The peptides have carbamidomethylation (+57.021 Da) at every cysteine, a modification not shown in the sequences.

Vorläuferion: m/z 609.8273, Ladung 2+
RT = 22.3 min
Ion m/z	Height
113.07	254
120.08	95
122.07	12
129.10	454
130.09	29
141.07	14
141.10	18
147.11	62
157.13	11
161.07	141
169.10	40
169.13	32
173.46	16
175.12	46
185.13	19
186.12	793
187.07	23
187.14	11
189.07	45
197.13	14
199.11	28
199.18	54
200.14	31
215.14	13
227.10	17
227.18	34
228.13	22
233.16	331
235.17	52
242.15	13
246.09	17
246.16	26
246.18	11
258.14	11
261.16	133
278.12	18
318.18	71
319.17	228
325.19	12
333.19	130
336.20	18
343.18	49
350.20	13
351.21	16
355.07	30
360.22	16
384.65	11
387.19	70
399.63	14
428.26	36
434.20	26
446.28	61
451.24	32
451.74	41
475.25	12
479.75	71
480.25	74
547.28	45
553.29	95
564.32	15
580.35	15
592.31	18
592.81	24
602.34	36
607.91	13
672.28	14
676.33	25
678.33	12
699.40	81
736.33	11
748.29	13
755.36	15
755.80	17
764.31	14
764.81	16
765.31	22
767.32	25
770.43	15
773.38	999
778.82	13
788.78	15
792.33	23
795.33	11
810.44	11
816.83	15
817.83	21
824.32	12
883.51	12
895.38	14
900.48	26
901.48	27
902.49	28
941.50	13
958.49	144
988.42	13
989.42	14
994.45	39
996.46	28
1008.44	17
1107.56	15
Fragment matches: 773.38 y7 | 186.12 internal GK | 233.16 a2 | 319.17 y3 | 958.49 y9 | 261.16 b2 | 333.19 internal FGK | 120.08 imm. F | 553.29 y10(2+) | 480.25 y9(2+)+i | 479.75 y9(2+) | 318.18 b3 | 387.19 y7(2+) | 446.28 b4 | 175.12 y1 | 547.28 y5 | 428.26 b4-18 | 451.24 y8(2+) | 902.49 y8+i | 199.11 internal PE-28 | 901.48 y8 | 900.48 b8 | 434.20 y4 | 676.33 y6 | 227.10 internal PE | 755.36 y7-18
Interpretation: LFGKPEIDGSR (prob. 0.99)
Modifications: none; Formula: C54H87N15O17; Calculated mass: 1217.6404 Da; Precursor mass error: -0.3 ppm; Intensity explained: 61%; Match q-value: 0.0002; Taxon: Escherichia coli; Precursor neutral mass: 1217.640 Da; Order taken from the database: G9-S10

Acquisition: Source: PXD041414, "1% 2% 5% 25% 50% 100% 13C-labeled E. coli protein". Sample organism: Escherichia coli. Conditions of this sample: material: cells; medium: M9 minimal medium with glucose; extract: TCA-acetone protein extract, FASP tryptic digest; treatment: 13C-glucose labelling; dose: 5% 13C atom abundance. Enzyme: trypsin. Instrument: Orbitrap Fusion, HCD.